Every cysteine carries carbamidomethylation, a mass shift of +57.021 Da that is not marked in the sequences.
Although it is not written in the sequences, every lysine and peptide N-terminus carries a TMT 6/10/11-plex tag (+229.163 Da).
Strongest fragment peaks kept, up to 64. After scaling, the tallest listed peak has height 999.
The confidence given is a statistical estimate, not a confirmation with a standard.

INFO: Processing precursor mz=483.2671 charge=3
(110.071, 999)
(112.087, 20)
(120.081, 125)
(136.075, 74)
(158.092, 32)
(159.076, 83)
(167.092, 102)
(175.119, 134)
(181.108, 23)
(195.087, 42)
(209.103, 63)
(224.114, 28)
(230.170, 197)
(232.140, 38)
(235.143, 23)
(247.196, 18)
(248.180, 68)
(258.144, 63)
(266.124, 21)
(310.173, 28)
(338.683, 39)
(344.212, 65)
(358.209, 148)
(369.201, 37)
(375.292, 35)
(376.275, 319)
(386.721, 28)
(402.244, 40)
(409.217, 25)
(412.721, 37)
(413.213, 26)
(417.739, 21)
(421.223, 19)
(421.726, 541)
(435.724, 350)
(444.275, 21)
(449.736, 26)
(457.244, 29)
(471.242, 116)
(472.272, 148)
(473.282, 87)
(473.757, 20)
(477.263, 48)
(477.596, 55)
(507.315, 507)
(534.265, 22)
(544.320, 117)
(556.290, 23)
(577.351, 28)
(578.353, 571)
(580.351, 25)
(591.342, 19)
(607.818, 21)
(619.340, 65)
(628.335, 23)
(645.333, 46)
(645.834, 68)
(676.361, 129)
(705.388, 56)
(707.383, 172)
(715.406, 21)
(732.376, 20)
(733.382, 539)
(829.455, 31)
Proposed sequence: NQFGGHAMK
Chance of being right: 99%
Other possibilities: none close
Modified residues: only the fixed ones | Chemical formula: C58[13C]8H104N16[15N]2O16S | Mass error: -0.9 ppm | Explained intensity: 69% | Cleavages seen: 8 of 8 | Taxon: Oceanidesulfovibrio marinus | Observed mass: 1446.779 Da | Residues the ladder does not order: none
Matched peaks:
Imm-H 110.071
Imm-F 120.081
GH-CO internal 167.092
HA-CO internal 181.108
GH internal 195.087
HA internal 209.103
whole tag 230.170
GHA internal 266.124
b1+ 344.212
y4++ 358.209
y1+ 376.275
y5++ 386.721
b6++ 435.724
a2+ 444.275
b7++ 471.242
b2+ 472.272
precursor-H2O+++ 477.263
precursor-NH3+++ 477.596
y2+ 507.315
y3+ 578.353
a3+ 591.342
b3+ 619.340
b4+ 676.361
a5+ 705.388
y4+ 715.406
b5+ 733.382
y6+ 829.455

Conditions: This sample is of Oceanidesulfovibrio marinus origin. Sample conditions: run type: fraction series; strain: CS1; material: cells. The protease used was trypsin. Which instrument and fragmentation? Q Exactive Plus and HCD.